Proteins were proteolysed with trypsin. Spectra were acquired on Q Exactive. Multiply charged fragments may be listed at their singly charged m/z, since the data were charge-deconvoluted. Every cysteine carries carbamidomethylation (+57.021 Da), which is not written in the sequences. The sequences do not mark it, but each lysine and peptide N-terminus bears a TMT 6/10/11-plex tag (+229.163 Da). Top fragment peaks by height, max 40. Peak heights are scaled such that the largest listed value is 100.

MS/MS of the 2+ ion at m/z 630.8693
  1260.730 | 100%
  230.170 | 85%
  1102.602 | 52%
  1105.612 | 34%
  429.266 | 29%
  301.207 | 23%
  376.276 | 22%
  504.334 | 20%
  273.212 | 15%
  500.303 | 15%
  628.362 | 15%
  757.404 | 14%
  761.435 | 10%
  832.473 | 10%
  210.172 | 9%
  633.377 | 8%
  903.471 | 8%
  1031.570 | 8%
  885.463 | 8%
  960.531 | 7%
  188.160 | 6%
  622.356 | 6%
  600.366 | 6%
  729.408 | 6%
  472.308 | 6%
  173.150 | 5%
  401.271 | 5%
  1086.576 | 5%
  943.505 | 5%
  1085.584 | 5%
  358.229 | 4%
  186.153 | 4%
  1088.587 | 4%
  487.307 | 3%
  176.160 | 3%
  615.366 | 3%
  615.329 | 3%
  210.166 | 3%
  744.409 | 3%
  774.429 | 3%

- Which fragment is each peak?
  - y1, 376.276
- y2, 504.334
- y3, 633.377
- y4, 761.435
- y5, 832.473
- y6, 960.531
- b1, 301.207
- b2, 429.266
- b3, 500.303
- b4, 628.362
- b5, 757.404
- b6, 885.463
- y2-NH3, 487.307
- y3-H2O, 615.366
- y4-NH3, 744.409
- y6-NH3, 943.505
- a1, 273.212
- a2, 401.271
- a3, 472.308
- a4, 600.366
- a5, 729.408
- p-NH3(2+), 622.356
- p, 1260.730
- intact tag, 230.170

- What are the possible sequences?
  AQAQEQK (almost certain, 99%)